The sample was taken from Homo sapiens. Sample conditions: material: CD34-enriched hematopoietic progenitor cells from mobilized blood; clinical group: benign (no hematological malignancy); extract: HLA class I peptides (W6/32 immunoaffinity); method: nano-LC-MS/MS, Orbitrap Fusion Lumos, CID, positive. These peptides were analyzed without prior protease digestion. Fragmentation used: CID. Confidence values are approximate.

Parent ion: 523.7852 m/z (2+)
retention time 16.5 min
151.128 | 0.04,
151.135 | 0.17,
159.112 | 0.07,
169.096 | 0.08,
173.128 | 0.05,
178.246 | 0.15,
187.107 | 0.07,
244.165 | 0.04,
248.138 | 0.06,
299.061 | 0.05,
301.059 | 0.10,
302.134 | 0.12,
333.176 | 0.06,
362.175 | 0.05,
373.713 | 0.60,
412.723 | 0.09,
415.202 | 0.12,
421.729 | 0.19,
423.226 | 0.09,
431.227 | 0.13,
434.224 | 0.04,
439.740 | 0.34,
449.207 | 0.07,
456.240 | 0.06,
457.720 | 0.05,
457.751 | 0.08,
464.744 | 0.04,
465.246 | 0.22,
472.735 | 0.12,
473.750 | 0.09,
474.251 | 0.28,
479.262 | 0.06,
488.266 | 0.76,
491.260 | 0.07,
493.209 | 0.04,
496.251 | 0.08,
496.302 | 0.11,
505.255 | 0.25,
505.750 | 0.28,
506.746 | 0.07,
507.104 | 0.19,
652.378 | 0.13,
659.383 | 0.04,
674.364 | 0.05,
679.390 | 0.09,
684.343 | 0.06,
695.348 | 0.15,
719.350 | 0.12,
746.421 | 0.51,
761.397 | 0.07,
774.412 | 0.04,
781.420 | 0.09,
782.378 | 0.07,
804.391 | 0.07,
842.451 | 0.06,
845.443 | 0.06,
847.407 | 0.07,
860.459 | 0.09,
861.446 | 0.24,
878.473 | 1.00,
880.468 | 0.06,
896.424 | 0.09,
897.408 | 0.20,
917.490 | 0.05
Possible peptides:
  APPERKYSV (prob. 0.99)
PTMs: none
Molecular formula: C47H75N13O14
Theoretical neutral mass: 1045.5556 Da
Mass error: +0.2 ppm
Matched intensity: 43%
Backbone bonds with an ion: 7 of 8
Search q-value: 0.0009
Neutral mass: 1045.556 Da
Fragment ions: b2 at 169.096 | y2-H2O at 187.107 | b3-H2O at 248.138 | b7-H2O++ at 412.723 | b7++ at 421.729 | y7-NH3++ at 431.227 | y7++ at 439.740 | b8-H2O++ at 456.240 | b8++ at 465.246 | y8-H2O++ at 479.262 | y8++ at 488.266 | y5 at 652.378 | PERKY internal at 674.364 | b6 at 679.390 | PERKYS internal at 761.397 | y6 at 781.420 | b7 at 842.451 | y7-H2O at 860.459 | y7-NH3 at 861.446 | y7 at 878.473